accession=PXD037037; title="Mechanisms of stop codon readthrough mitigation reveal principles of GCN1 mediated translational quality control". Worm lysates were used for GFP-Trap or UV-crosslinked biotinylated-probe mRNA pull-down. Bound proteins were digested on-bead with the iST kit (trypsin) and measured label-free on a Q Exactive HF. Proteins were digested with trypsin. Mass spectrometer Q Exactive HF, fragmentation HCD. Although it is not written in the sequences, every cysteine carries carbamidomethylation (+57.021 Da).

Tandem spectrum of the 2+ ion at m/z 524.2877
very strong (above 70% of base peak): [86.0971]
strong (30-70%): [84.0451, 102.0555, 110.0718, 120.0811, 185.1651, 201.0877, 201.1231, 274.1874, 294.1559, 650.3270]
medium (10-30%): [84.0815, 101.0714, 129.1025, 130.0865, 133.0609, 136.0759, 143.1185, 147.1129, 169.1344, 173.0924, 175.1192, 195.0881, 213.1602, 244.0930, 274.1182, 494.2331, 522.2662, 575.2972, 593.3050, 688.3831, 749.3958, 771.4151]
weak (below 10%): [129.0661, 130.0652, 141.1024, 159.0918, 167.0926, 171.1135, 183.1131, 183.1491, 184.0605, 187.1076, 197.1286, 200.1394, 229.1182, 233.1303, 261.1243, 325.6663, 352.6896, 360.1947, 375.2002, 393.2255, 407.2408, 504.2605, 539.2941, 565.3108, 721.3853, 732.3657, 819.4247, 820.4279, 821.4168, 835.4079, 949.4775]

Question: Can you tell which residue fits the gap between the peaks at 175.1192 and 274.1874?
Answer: The separation is 99.0682, consistent with valine (V) at residue mass 99.0684.

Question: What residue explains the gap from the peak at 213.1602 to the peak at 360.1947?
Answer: The gap amounts to 147.0345; the matching residue is methionine (M) with oxidation at residue mass 147.0354.

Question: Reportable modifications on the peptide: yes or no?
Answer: Yes. On the peptide: oxidation on M3.

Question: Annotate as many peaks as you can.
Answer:
175.1192,y1 +R
274.1874,y2 +V
575.2972,y4 +WD
688.3831,y5 +I
835.4079,y6 +M[Oxidation]
213.1602,b2 +VI
360.1947,b3 +M[Oxidation]
771.4151,y6-CH4SO
185.1651,a2
86.0971,imm(L/I)
159.0918,imm(W)

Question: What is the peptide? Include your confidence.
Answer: VIM[Oxidation]IWDVR
ID confidence: 98%